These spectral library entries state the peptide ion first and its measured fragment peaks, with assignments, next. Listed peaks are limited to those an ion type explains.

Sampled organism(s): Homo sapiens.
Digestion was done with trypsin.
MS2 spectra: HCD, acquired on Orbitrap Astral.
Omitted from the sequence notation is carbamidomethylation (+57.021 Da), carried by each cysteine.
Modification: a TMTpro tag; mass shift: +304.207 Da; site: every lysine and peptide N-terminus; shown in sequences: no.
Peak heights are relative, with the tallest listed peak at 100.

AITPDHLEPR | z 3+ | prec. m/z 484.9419
110.07 ... 100 "imm. H"
255.15 ... 28 "y2-NH3"
272.17 ... 64 "y2"
376.25 ... 54 "b1"
383.69 ... 20 "y6²⁺"
461.26 ... 20 "b6-H2O²⁺"
489.34 ... 54 "b2"
514.29 ... 43 "y4"
590.39 ... 23 "b3"
630.84 ... 24 "b9-H2O²⁺"
How sure: 98%

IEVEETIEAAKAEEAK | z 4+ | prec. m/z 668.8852
305.22 ... 39 "tag ion"
415.22 ... 15 "int TIEA"
417.24 ... 31 "y5-H2O²⁺"
451.32 ... 67 "y1"
504.35 ... 21 "y2-H2O"
522.35 ... 22 "y2"
547.34 ... 24 "b2"
575.38 ... 36 "int AAK"
633.39 ... 16 "y3-H2O"
642.40 ... 15 "y6²⁺"
646.41 ... 39 "b3"
651.40 ... 47 "y3"
677.91 ... 100 "y7²⁺"
775.45 ... 75 "b4"
777.95 ... 25 "y9²⁺"
780.44 ... 18 "y4"
834.49 ... 21 "y10²⁺"
851.48 ... 17 "y5"
904.49 ... 60 "b5"
987.53 ... 42 "b6-H2O"
1005.54 ... 43 "b6"
1389.73 ... 18 "b10"
How sure: 99%